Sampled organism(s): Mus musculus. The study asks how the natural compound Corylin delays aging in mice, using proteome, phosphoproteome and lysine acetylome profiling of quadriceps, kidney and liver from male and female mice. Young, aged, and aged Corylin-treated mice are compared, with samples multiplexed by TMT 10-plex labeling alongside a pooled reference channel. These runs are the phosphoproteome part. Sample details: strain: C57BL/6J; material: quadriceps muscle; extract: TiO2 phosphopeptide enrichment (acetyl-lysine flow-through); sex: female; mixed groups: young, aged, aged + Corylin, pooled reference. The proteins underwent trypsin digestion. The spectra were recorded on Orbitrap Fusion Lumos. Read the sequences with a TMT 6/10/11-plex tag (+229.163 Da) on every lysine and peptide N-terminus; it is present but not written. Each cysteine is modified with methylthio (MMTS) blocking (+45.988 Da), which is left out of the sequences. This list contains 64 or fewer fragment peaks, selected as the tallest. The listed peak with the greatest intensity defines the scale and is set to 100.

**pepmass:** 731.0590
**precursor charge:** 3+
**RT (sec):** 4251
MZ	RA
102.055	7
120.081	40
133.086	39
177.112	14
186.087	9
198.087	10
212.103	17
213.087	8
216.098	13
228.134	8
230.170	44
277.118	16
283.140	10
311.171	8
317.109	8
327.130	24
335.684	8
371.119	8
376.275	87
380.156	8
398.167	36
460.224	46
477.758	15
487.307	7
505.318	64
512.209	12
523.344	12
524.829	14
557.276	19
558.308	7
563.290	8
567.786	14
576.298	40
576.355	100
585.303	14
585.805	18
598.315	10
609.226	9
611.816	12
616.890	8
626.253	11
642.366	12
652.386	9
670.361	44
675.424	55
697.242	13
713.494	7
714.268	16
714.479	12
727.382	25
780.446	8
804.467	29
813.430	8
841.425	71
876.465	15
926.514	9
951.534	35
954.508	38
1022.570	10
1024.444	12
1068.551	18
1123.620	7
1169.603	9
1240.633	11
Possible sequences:
#1 DDPIGNLNTAFEVAEK, firm
PTMs: only the fixed ones; Formula: C91[13C]8H157N21[15N]2O32; Calculated mass: 2190.1574 Da; Explained intensity: 64%; Bond coverage: 14 of 15; Order not fixed by the main ion series: D1-D2
Annotation:
576.355 y3
376.275 y1
841.425 b6
505.318 y2
675.424 y4
460.224 b2
230.170 whole tag
670.361 b4
120.081 imm F
954.508 b7
951.534 y6
804.467 y5
727.382 b5
557.276 b3
1068.551 b8
277.118 int. FE
216.098 int. NT
642.366 a4
1240.633 b10
1022.570 y7
198.087 int. NT-H2O
926.514 a7
1169.603 b9
228.134 int. NL
813.430 a6
213.087 int. DP
1123.620 y8
102.055 imm E
487.307 y2-H2O